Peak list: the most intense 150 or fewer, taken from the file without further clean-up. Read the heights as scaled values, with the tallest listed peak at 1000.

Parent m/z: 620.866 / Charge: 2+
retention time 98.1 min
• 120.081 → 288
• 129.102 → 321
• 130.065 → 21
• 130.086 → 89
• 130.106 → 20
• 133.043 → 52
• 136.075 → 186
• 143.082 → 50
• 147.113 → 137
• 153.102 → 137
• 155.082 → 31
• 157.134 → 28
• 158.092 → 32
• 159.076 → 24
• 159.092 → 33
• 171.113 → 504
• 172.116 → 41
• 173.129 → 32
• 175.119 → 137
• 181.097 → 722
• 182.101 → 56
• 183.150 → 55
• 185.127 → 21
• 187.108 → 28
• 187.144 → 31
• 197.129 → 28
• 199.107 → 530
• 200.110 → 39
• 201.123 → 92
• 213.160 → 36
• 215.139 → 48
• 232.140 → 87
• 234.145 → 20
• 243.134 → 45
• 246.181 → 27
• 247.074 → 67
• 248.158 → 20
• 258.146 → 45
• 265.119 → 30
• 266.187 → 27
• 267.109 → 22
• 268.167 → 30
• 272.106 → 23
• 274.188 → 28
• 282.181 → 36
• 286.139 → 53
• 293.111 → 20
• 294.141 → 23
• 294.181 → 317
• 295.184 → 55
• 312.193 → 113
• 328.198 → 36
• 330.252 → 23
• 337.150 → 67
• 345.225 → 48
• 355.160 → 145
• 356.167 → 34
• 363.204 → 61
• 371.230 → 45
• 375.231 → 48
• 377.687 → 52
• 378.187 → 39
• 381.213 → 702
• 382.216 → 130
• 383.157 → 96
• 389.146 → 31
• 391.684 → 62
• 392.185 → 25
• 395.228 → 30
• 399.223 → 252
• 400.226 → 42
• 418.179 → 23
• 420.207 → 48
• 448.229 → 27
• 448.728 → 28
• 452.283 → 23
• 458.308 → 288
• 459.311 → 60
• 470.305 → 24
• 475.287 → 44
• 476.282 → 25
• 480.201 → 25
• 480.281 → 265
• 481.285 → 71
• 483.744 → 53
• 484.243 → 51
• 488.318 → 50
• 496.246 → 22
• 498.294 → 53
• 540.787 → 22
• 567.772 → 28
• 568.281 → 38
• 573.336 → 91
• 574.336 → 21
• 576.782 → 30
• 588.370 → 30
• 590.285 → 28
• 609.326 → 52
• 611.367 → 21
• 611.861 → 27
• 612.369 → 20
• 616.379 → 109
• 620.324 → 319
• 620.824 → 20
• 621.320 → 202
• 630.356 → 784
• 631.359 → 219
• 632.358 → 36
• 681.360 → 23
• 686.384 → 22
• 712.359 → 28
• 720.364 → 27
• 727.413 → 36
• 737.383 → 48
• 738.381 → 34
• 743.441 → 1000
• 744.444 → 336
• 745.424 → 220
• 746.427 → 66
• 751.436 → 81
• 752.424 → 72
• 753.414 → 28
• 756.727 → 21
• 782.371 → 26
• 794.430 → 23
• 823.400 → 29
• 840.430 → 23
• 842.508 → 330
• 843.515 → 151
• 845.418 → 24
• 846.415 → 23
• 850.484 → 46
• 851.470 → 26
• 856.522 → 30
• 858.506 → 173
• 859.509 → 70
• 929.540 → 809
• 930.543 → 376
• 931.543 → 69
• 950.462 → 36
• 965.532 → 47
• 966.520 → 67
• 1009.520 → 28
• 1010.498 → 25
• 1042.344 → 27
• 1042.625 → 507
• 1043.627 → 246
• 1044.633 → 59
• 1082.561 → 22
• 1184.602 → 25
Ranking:
#1 (+26)-ATLSVLGDILGR, probability 0.85
#2 none of these, probability 0.15
PTMs: an acetaldehyde adduct on the N-terminus
Monoisotopic mass: 1239.7187 Da
Explained intensity: 65%
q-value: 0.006
Measured neutral mass: 1239.717 Da
Fragment matches:
158.092  y1-NH3
171.113  a2
172.116  a2 iso1
173.129  LS-CO internal
175.119  y1
181.097  b2-H2O
182.101  b2-H2O iso1
187.108  SV internal
187.144  TL-CO internal
197.129  TL-H2O internal
199.107  b2
200.110  b2 iso1
201.123  LS internal
213.160  VL internal
215.139  TL internal
232.140  y2
286.139  LGD internal
294.181  b3-H2O
295.184  b3-H2O iso1
312.193  b3
328.198  y3-NH3
345.225  y3
371.230  a4
381.213  b4-H2O
382.216  b4-H2O iso1
399.223  b4
400.226  b4 iso1
458.308  y4
459.311  y4 iso1
480.281  b5-H2O
481.285  b5-H2O iso1
498.294  b5
573.336  y5
574.336  y5 iso1
611.861  precursor-H2O^2
612.369  precursor-H2O^2 iso1
630.356  y6
631.359  y6 iso1
632.358  y6 iso2
743.441  y7
744.444  y7 iso1
842.508  y8
843.515  y8 iso1
929.540  y9
930.543  y9 iso1
931.543  y9 iso2
1042.625  y10
1043.627  y10 iso1
1044.633  y10 iso2

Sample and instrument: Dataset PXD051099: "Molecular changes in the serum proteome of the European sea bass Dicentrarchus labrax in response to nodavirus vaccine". The biological material was derived from Dicentrarchus labrax. Proteins were cut into peptides with trypsin. Instrument used: Orbitrap Exploris 480.